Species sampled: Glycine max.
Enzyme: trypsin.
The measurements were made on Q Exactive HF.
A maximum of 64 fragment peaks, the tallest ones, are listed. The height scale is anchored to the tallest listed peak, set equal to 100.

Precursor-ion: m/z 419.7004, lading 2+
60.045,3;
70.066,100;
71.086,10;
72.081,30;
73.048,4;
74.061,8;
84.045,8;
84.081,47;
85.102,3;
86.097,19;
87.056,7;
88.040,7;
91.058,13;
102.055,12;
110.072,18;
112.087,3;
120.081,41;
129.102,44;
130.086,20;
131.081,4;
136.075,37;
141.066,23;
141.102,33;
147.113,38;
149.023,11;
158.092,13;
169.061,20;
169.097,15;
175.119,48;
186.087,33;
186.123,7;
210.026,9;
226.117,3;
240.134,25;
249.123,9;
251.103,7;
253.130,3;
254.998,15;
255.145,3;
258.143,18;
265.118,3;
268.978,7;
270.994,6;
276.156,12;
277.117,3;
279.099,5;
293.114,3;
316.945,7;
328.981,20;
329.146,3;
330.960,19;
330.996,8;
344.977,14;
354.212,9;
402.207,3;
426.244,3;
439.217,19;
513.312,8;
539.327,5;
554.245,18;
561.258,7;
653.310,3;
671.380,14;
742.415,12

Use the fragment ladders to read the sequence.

Precursor (2+) at m/z 419.7004: neutral mass 837.386 Da.

y fragments, read from the C-terminus, starting with one water and one proton (19.018):
y1 147.113: +128.095 = K
y2 276.156: +129.043 = E
y3 439.217: +163.061 = Y
y4 554.245: +115.028 = D
y5 653.310: +99.065 = V
Spacing between the final y ion and MH+: 185.08 = a gap that could be A + N, or G + Q

Reading, N- to C-terminus: [gap 185.08]VDYEK (unresolved stretches are given as masses).

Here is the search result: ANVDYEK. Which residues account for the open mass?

185.08 = AN (calculated 185.080)
The peptide's calculated mass is 837.387 Da.

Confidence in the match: 99%
Ions assigned: 147.113 is y(1) | 276.156 is y(2) | 439.217 is y(3) | 554.245 is y(4) | 653.310 is y(5) | 186.087 is b(2) | 129.102 is y(1)-H2O | 130.086 is y(1)-NH3 | 258.143 is y(2)-H2O | 169.061 is b(2)-NH3 | 158.092 is a(2) | 329.146 is internal-NVD | 72.081 is Imm-V | 84.045 is Imm-E-H2O | 84.081 is Imm-K-NH3 | 87.056 is Imm-N | 88.040 is Imm-D | 102.055 is Imm-E | 136.075 is Imm-Y